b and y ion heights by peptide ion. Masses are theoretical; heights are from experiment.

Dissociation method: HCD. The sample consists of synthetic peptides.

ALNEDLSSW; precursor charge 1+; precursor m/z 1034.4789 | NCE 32
(185.13 0.29) [b2]
(205.10 0.16) [y1]
(292.13 0.21) [y2]
(299.17 0.39) [b3]
(428.21 0.22) [b4]
(543.24 1.00) [b5]
(656.33 0.27) [b6]
(830.39 0.14) [b8]

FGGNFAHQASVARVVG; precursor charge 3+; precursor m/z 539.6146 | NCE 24
(205.10 0.20) [b2]
(262.12 0.05) [b3]
(366.17 0.01) [b7²⁺]
(376.16 0.04) [b4]
(430.20 0.06) [b8²⁺]
(430.28 0.02) [y4]
(443.76 0.01) [y9²⁺]
(465.71 0.05) [b9²⁺]
(501.31 0.11) [y5]
(509.23 0.03) [b10²⁺]
(512.29 0.08) [y10²⁺]
(523.23 0.02) [b5]
(547.81 0.13) [y11²⁺]
(600.38 0.07) [y6]
(621.34 0.09) [y12²⁺]
(678.36 0.08) [y13²⁺]
(687.41 0.13) [y7]
(706.87 0.48) [y14²⁺]
(721.87 0.03) [b14²⁺]
(731.33 0.02) [b7]
(735.38 1.00) [y15²⁺]
(758.45 0.09) [y8]
(886.51 0.04) [y9]
(1023.57 0.01) [y10]

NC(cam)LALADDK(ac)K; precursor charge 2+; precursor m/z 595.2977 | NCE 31
(147.11 0.07) [y1]
(275.08 0.89) [b2]
(317.22 0.48) [y2]
(388.16 0.51) [b3]
(432.25 0.17) [y3]
(459.20 0.18) [b4]
(538.28 0.01) [y9²⁺]
(547.27 0.22) [y4]
(572.29 0.02) [b5]
(618.31 0.64) [y5]
(731.39 0.62) [y6]
(802.43 1.00) [y7]
(915.51 0.65) [y8]
(1075.55 0.01) [y9]

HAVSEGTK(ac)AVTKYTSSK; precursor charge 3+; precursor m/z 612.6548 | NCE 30
(147.11 0.32) [y1]
(209.10 0.79) [b2]
(234.14 0.08) [y2]
(308.17 0.10) [b3]
(321.18 0.08) [y3]
(395.20 0.09) [b4]
(422.22 0.07) [y4]
(426.71 0.21) [b8²⁺]
(457.25 0.07) [y8²⁺]
(492.77 0.09) [y9²⁺]
(524.25 0.06) [b5]
(577.82 0.08) [y10²⁺]
(585.29 0.26) [y5]
(656.86 0.09) [y12²⁺]
(682.32 0.09) [b7]
(713.38 0.17) [y6]
(721.38 0.09) [y13²⁺]
(764.90 0.47) [y14²⁺]
(814.43 1.00) [y7]
(849.95 0.38) [y16²⁺]
(852.42 0.08) [b8]
(913.50 0.32) [y8]
(984.54 0.37) [y9]
(1022.53 0.07) [b10]

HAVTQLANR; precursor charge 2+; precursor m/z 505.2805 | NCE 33
(175.12 0.10) [y1]
(209.10 0.91) [b2]
(289.16 0.02) [y2]
(308.17 0.14) [b3]
(360.20 0.05) [y3]
(409.22 0.02) [b4]
(473.28 0.09) [y4]
(537.28 0.04) [b5]
(601.34 0.11) [y5]
(650.36 0.02) [b6]
(702.39 0.55) [y6]
(721.40 0.01) [b7]
(801.46 1.00) [y7]
(872.49 0.79) [y8]